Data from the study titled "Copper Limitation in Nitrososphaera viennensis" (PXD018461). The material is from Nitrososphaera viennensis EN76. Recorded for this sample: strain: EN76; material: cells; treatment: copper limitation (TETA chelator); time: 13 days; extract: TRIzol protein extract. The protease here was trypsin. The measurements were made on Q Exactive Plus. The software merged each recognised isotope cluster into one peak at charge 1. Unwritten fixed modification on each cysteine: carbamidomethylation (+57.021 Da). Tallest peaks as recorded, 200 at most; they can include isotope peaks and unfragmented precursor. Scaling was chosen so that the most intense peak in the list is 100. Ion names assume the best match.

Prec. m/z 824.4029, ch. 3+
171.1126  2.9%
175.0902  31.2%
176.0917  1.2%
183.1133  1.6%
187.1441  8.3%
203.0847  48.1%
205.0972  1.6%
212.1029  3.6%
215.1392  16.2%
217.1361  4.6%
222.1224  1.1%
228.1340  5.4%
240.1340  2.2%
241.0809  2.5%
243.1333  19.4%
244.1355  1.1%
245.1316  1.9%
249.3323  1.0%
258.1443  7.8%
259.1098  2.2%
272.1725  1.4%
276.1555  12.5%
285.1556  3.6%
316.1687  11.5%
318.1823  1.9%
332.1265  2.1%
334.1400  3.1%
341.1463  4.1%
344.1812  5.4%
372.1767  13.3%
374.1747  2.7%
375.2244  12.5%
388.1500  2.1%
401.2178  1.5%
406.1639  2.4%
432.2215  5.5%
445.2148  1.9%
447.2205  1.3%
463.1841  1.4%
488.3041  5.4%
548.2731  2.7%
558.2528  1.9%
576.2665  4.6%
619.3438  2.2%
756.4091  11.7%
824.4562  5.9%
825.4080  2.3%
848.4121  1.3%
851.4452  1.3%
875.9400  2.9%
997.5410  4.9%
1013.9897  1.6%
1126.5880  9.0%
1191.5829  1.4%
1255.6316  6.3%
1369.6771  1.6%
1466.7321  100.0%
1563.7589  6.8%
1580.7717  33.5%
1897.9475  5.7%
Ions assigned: 276.1555 is y2 +EK | 375.2244 is y3 +V | 488.3041 is y4 +I | 619.3438 is y5 +M | 756.4091 is y6 +H | 997.5410 is y8 +QL | 1126.5880 is y9 +E | 1255.6316 is y10 +E | 1369.6771 is y11 +N | 1466.7321 is y12 +P | 1580.7717 is y13 +N | 875.9400 is y15++ +GI | 1897.9475 is y16 +F | 1013.9897 is y17++ +E | 203.0847 is b2 +AM | 316.1687 is b3 +L | 445.2148 is b4 +E | 258.1443 is y2-H2O | 1563.7589 is y13-NH3 | 1191.5829 is y20-H2O++ | 175.0902 is a2 | 171.1126 is int GI | 205.0972 is int FG | 212.1029 is int NP | 215.1392 is int LE-CO | 217.1361 is int ML-CO | 228.1340 is int IN | 243.1333 is int LE | 245.1316 is int ML | 285.1556 is int GIN | 318.1823 is int FGI | 334.1400 is int EFG | 341.1463 is int PNE | 372.1767 is int LEE | 374.1747 is int MLE | 388.1500 is int EEF-H2O | 406.1639 is int EEF | 432.2215 is int FGIN | 447.2205 is int EFGI | 463.1841 is int EEFG | 176.0917 is a2 isotope | 244.1355 is int LE isotope
Putative peptide: AMLEEFGINPNEEQLHMIVEK (0.99)
Modified residues: none | Molecular formula: C108H171N27O35S2 | Error: -0.1 ppm | Explained intensity: 89% | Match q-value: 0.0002 | Organism: Nitrososphaera viennensis